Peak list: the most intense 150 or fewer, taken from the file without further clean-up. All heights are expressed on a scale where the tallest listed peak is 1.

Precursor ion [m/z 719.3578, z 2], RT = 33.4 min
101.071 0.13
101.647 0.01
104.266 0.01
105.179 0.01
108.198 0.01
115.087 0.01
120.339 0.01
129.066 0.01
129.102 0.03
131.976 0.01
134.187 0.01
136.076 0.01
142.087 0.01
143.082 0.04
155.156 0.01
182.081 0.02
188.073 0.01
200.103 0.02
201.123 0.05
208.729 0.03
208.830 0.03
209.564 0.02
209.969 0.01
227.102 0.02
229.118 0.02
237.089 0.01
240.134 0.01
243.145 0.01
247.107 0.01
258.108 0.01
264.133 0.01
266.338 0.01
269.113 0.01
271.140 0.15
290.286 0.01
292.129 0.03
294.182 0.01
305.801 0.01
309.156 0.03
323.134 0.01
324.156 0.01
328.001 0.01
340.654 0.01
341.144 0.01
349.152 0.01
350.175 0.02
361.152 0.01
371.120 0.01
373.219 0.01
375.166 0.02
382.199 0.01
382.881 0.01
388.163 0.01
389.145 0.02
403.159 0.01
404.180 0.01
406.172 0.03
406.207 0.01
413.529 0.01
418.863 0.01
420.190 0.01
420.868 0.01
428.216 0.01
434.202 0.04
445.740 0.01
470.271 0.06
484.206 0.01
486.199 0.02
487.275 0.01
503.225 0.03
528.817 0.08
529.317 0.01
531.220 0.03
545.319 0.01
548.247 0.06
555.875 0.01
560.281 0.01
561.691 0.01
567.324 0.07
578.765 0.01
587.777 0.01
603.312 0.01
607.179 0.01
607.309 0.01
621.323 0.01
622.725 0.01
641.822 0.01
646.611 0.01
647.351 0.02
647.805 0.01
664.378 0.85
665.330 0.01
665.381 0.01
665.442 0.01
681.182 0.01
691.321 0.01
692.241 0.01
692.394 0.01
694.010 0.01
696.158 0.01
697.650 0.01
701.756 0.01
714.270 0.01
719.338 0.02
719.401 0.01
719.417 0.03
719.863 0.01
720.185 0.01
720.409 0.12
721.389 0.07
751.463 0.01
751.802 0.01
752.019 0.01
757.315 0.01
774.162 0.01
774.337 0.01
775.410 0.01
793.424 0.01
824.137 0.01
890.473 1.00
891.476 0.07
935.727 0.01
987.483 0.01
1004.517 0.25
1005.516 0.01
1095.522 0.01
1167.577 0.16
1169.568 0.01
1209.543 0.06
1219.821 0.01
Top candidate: AAQYNPEPPPPRT (prob. 0.99)
Share of listed intensity explained: 74%; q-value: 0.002; Taxon: Homo sapiens; Precursor neutral mass: 1436.701 Da
Interpreted peaks: 101.071 is imm. Q, 115.087 is a2, 136.076 is imm. Y, 143.082 is b2, 200.103 is internal AQ, 227.102 is internal PE, 243.145 is a3, 264.133 is internal QY-CO, 271.140 is b3, 292.129 is internal QY, 323.134 is internal NPE-H2O, 324.156 is internal PEP, 341.144 is internal NPE, 373.219 is y3, 375.166 is internal YNP, 406.172 is internal QYN, 406.207 is a4, 434.202 is b4, 445.740 is y8(2+), 470.271 is y4, 503.225 is internal QYNP, 531.220 is b5-NH3, 545.319 is internal PPPPR, 548.247 is b5, 567.324 is y5, 647.351 is y6-NH3, 664.378 is y6, 665.381 is y6+i, 757.315 is b7-NH3, 774.337 is b7, 775.410 is y7-H2O, 793.424 is y7, 890.473 is y8, 891.476 is y8+i, 987.483 is y9-NH3, 1004.517 is y9, 1005.516 is y9+i, 1167.577 is y10

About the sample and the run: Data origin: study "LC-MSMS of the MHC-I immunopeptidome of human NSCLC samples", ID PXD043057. The sample was prepared from Homo sapiens. Sample details: material: lung tumor tissue; clinical group: non-small cell lung carcinoma; extract: MHC class I immunoprecipitation (W6/32), eluted peptides. Proteolytic digestion was not part of the sample preparation. MS/MS acquired on orbitrap.